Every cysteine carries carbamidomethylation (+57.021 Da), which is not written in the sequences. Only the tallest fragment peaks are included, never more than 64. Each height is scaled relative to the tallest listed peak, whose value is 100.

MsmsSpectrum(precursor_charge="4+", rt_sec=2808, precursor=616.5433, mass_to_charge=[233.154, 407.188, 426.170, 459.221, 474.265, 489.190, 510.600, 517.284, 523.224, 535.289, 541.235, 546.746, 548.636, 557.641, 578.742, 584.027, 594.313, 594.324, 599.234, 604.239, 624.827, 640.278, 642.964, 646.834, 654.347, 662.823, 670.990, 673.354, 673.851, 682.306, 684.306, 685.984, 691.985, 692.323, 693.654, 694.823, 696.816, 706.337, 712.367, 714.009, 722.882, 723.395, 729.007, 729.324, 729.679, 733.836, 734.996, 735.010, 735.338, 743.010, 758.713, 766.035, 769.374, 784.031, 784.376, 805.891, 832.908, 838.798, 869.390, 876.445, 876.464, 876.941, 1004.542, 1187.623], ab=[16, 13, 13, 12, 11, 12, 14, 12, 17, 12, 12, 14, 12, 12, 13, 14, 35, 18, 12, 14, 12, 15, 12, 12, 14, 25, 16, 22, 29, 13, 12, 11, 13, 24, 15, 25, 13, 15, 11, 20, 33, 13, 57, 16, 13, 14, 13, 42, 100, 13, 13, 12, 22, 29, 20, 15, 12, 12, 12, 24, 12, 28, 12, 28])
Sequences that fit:
1) LFEEEADKITIEEM(+15.99)DHWGVR (very likely)
Formula: C108H163N27O37S
Precursor error: +0.7 ppm
Bond coverage: 8 of 19
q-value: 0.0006
Protein: 3-ketoacyl-CoA thiolase (NEF87_001314, A0ABY6HRC0)
Residues: 179-198
Order not shown by the fragments: E4-I9, T10-E12, E13-M14, W17-R20
Explained peaks:
517.28: y4
523.22: y8++
578.74: y9-H2O++
654.35: y5
691.99: y17+++
692.32: y17+++ isotope
694.82: y11++
735.01: y18+++
735.34: y18+++ isotope
769.37: y6
784.03: y19+++

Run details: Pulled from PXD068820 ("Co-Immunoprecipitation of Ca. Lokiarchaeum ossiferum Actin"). Sample origin: Candidatus Lokiarchaeum ossiferum. The sample: material: formaldehyde-crosslinked cell lysate; treatment: anti-Lokiactin antibody pull-down; extract: immunoprecipitation, on-bead digest. The proteins underwent trypsin digestion. Instrument used: timsTOF HT.